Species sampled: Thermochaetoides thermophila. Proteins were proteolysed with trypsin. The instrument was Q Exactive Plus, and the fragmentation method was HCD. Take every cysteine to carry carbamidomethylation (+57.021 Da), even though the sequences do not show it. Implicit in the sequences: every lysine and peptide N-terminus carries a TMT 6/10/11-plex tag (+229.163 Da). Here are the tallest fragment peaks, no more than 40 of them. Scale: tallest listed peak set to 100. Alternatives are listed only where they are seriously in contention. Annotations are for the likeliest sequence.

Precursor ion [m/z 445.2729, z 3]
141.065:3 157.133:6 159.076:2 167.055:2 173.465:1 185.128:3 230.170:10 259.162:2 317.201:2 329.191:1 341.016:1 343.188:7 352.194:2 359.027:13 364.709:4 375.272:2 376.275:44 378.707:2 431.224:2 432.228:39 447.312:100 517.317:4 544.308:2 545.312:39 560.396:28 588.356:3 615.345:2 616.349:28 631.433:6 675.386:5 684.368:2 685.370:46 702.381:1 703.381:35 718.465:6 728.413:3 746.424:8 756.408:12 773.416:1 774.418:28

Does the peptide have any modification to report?
Nope.

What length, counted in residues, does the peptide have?
9 residues in total.

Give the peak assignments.
y1 = 376.275; y2 = 447.312; y3 = 560.396; y4 = 631.433; y5 = 718.465; b1 = 317.201; b2 = 432.228; b3 = 545.312; b4 = 616.349; b5 = 703.381; b6 = 774.418; b5-H2O = 685.370; b6-H2O = 756.408; a3 = 517.317; a4 = 588.356; a5 = 675.386; a6 = 746.424; int. AS-H2O = 141.065; int. IA-CO = 157.133; int. AS = 159.076; int. IA = 185.128; tag ion = 230.170

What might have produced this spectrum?
SDIASALAK
ID confidence: 99%
Runners-up: none found

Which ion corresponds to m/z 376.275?
m/z 376.275 represents y1, namely the last residue (K), charge 1+.